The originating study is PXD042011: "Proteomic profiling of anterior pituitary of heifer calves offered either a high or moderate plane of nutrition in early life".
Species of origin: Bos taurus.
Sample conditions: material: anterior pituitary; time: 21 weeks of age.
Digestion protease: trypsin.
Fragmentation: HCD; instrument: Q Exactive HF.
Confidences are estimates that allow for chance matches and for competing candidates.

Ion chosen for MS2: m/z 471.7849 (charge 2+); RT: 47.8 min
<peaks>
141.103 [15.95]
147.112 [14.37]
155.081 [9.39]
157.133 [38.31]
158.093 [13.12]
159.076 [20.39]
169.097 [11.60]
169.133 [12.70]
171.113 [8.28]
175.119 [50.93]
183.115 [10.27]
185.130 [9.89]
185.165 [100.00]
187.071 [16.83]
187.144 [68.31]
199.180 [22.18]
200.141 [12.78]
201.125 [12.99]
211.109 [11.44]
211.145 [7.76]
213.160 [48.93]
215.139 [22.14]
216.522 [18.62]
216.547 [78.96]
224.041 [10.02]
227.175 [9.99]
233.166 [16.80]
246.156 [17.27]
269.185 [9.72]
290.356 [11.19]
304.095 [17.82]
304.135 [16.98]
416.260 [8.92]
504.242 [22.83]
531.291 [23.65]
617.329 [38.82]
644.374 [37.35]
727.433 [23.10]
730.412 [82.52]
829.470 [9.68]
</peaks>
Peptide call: LVLLEEAR [99%]
Formula: C42H75N11O13; Monoisotopic mass: 941.5546 Da; Mass error: +0.7 ppm; Cleavages seen: 6 of 7; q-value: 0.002; Protein: Ciliary rootlet coiled-coil, rootletin (CROCC, E1BBS9); Residues: 1223-1230; Species: Bos taurus; Neutral mass: 941.555 Da
Identified fragments: y1+ +R (175.12), y2+ +A (246.16), y4+ +EE (504.24), y5+ +L (617.33), y6+ +L (730.41), y7+ +V (829.47), b2+ +LV (213.16), y1-NH3+ (158.09), a2+ (185.17)